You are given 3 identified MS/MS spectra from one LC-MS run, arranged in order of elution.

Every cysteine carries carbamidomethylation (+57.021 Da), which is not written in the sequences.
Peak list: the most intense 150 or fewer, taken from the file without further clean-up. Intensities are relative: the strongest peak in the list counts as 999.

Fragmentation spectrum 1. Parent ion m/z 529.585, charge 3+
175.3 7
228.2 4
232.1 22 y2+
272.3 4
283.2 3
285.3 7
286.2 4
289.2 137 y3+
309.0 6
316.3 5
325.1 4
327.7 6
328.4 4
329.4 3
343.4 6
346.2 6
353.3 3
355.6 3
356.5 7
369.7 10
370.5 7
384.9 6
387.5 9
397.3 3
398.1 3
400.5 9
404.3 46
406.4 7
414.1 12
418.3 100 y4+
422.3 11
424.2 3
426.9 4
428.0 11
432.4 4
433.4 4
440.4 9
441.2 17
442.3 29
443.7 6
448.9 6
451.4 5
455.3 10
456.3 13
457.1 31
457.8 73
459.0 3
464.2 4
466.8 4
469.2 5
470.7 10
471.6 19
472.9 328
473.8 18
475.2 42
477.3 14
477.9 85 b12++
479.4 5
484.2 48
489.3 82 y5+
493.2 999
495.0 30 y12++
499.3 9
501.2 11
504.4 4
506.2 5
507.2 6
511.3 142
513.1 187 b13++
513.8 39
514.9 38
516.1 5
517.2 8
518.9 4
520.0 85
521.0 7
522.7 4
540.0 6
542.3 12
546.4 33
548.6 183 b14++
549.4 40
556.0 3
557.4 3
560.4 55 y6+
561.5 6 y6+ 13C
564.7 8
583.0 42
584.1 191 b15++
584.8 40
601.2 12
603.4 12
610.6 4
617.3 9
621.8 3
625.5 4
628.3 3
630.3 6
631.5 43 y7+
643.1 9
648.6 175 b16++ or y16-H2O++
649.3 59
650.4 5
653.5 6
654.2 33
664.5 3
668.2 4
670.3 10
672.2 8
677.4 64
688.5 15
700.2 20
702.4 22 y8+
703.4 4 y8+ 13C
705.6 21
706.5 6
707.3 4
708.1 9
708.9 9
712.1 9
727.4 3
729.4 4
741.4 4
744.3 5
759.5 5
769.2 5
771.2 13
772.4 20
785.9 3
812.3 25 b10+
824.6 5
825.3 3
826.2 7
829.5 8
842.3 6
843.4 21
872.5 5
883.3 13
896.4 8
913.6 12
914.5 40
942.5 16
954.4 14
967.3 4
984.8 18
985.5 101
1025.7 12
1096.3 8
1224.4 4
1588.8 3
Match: GRGPGGDSGAAAAAAEGGR as its M+2 isotope
Match probability: 90%

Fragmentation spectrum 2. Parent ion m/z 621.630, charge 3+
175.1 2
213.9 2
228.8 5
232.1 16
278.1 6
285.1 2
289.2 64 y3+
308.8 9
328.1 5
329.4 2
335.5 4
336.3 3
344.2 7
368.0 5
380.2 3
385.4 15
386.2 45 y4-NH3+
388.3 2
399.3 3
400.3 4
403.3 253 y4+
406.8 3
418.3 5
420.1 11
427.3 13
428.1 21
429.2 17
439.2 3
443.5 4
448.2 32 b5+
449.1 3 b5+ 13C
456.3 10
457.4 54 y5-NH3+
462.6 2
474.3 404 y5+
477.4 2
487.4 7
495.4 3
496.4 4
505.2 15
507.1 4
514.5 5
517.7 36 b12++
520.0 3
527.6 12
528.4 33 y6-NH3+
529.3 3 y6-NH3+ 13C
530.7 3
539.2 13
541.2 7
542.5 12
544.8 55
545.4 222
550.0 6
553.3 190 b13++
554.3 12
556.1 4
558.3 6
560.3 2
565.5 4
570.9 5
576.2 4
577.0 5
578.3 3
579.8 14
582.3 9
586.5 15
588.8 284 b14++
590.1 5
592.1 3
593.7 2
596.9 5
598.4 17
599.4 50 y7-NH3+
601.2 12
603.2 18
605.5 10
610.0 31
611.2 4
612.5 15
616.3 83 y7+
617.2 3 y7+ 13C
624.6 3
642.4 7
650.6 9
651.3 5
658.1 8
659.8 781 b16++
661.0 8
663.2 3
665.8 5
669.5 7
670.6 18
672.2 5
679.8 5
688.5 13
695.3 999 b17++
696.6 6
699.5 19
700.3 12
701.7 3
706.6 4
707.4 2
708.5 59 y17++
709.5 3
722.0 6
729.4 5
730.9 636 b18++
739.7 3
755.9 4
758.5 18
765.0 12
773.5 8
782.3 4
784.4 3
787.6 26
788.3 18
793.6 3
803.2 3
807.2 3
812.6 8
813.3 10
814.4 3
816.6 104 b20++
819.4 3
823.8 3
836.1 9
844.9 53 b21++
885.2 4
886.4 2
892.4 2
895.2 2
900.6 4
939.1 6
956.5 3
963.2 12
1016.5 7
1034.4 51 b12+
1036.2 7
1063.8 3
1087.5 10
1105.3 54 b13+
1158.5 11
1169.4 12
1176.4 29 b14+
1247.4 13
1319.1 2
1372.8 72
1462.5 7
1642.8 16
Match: GYGGLGRGGDSGAAAAAANGGR
Match probability: 90%
Termini: one end was not made by the enzyme

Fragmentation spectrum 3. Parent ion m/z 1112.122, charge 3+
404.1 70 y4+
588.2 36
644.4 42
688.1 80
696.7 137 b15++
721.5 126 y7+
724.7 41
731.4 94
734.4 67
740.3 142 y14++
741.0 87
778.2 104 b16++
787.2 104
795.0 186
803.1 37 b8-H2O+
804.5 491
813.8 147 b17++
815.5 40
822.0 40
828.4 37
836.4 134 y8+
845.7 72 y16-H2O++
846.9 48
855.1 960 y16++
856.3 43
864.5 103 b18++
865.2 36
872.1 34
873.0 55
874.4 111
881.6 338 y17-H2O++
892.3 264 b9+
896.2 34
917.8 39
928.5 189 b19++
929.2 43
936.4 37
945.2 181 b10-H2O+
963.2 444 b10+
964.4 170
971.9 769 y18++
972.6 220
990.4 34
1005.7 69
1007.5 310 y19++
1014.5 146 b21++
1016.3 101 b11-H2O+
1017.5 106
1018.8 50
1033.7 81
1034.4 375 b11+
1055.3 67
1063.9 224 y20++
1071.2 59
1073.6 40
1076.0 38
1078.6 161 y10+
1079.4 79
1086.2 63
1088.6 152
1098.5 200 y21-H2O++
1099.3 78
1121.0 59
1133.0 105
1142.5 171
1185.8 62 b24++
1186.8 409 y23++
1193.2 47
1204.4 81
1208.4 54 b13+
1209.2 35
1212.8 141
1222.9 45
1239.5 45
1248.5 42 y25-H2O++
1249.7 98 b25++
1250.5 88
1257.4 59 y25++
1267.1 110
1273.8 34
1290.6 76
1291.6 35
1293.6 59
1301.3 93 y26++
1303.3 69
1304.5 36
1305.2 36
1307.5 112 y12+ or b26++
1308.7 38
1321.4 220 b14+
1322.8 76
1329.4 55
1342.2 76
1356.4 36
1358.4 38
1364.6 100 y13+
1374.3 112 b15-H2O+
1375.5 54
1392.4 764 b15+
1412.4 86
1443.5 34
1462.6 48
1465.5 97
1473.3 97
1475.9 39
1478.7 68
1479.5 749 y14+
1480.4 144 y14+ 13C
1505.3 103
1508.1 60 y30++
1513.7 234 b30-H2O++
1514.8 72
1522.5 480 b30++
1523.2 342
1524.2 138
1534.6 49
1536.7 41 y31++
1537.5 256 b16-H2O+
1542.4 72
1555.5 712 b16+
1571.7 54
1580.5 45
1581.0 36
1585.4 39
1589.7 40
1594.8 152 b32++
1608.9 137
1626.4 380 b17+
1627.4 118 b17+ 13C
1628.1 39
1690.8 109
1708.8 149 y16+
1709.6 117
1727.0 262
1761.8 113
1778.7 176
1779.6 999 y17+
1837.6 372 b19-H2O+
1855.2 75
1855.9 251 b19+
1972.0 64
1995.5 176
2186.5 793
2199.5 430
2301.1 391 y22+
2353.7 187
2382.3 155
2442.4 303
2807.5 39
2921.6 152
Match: M[+15.9949]DGGDQNSAAASSLAYATQN[+0.9840]GDNNQDSDDLGSK
Match probability: 95%

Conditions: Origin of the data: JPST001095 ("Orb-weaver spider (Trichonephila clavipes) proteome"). This one is from Trichonephila clavipes. Sample conditions: material: dragline silk. Protease: trypsin. Recorded on LTQ Orbitrap. Expect fragment mass errors of up to 0.5 m/z.